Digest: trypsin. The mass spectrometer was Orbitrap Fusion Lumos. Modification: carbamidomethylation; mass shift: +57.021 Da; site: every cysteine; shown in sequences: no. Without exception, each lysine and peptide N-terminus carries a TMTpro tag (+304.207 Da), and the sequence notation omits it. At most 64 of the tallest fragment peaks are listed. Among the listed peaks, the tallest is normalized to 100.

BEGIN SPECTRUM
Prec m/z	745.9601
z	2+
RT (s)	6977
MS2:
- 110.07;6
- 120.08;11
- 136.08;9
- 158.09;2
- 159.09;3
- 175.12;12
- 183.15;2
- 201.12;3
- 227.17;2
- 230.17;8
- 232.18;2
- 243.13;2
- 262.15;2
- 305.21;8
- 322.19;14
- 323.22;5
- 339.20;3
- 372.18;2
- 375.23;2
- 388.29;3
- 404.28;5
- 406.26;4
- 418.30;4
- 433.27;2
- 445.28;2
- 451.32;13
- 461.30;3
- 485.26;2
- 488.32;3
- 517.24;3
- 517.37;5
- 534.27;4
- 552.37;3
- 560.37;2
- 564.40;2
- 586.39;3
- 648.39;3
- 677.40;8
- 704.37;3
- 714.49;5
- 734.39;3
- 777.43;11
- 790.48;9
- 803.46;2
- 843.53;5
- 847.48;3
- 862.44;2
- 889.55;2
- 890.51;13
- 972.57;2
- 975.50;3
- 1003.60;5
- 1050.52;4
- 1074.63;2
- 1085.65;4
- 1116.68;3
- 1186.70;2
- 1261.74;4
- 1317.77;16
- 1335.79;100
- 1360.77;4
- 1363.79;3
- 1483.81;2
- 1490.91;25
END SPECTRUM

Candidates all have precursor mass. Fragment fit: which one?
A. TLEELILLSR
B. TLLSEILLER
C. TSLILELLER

(A)

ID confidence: 0.99
Annotated peaks:
y1: 175.12
y2: 262.15
y3: 375.23
y4: 488.32
y6: 714.49
y7: 843.53
y8: 972.57
y9: 1085.65
b1: 406.26
b3: 648.39
b4: 777.43
b5: 890.51
b6: 1003.60
b7: 1116.68
y1-NH3: 158.09
precursor: 1490.91
tag ion: 305.21